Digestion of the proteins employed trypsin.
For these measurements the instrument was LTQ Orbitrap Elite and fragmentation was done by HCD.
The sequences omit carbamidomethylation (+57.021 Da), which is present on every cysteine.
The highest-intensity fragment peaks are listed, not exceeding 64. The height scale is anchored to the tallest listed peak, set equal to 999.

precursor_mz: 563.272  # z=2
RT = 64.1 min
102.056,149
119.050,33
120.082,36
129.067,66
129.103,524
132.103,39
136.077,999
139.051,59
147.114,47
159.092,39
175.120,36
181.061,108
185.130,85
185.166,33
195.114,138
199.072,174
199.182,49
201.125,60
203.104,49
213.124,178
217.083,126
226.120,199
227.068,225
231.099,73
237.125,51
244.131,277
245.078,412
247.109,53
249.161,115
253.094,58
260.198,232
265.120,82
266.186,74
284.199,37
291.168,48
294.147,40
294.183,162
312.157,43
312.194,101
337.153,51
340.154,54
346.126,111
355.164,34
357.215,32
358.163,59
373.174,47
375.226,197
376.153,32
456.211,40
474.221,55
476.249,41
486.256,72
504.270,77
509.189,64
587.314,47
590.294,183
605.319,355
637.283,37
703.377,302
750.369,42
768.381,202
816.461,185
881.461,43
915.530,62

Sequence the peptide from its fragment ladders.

The precursor is at m/z 563.272, its charge is 2+, and its neutral mass is 1124.529 Da.

y ladder from the C-terminus, baseline water + proton = 19.018:
y1 132.103: +113.085 = L/I
y2 260.198: +128.095 = K
y3 375.226: +115.028 = D
y4 504.270: +129.044 = E
y5 605.319: +101.049 = T
y6 768.381: +163.062 = Y
y7 881.461: +113.080 = L/I
Step from the last y ion to MH+: 244.08 = possibly D + E, or M(+15.99) + P

b-ion ladder, read starting at the N-terminus, from a single proton (1.007):
b2 245.078: +244.071 = possibly D + E, or M(+15.99) + P
b3 358.163: +113.085 = L/I

From these steps alone: <244.071>LYTEDKL. Leu and Ile weigh the same, so both are written L.

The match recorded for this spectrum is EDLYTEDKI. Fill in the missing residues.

- ED: calculated 244.070, observed 244.071
Calculated mass 1124.524 Da; observed 1124.529 Da.

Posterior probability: 99%
Fragment matches: {"132.103": "y1", "260.198": "y2", "375.226": "y3", "504.270": "y4", "605.319": "y5", "768.381": "y6", "881.461": "y7", "245.078": "b2", "358.163": "b3", "357.215": "y3-H2O", "486.256": "y4-H2O", "750.369": "y6-H2O", "227.068": "b2-H2O", "340.154": "b3-H2O", "102.056": "a1", "217.083": "a2", "203.104": "int TE-CO", "231.099": "int TE", "237.125": "int YT-CO", "244.131": "int DK", "247.109": "int YT-H2O", "265.120": "int YT", "346.126": "int TED", "355.164": "int EDK-H2O", "373.174": "int EDK", "474.221": "int TEDK", "509.189": "int YTED", "136.077": "immonium Y"}